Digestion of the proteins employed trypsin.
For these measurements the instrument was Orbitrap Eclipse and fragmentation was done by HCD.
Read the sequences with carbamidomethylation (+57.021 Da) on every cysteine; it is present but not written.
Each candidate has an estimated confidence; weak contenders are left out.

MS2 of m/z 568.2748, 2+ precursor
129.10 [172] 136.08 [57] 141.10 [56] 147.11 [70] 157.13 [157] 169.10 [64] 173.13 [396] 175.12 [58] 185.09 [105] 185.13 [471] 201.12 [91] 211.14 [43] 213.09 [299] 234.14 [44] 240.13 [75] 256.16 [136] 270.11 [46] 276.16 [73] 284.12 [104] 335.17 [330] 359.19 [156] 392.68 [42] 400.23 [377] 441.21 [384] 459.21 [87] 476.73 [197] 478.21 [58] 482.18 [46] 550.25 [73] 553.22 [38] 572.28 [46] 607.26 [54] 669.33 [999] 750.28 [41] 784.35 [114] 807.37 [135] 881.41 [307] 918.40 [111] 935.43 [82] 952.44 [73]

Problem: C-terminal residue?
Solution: Lysine (K)

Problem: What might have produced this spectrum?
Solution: SIQSLEDESK
Confidence: 99%

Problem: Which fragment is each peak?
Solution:
* 147.11 = y_1
* 234.14 = y_2
* 478.21 = y_4
* 607.26 = y_5
* 807.37 = y_7
* 935.43 = y_8
* 201.12 = b_2
* 129.10 = y_1-H2O
* 918.40 = y_8-NH3
* 459.21 = y_8-H2O 2+
* 173.13 = a_2
Apparently also in the isolation window: LAAPDPGDPQR (2+), giving y_1 175.12, b_2 185.13, b_3 256.16, y_3 400.23, y_5 572.28, y_6 669.33, y_7 784.35, y_8 881.41, y_9 952.44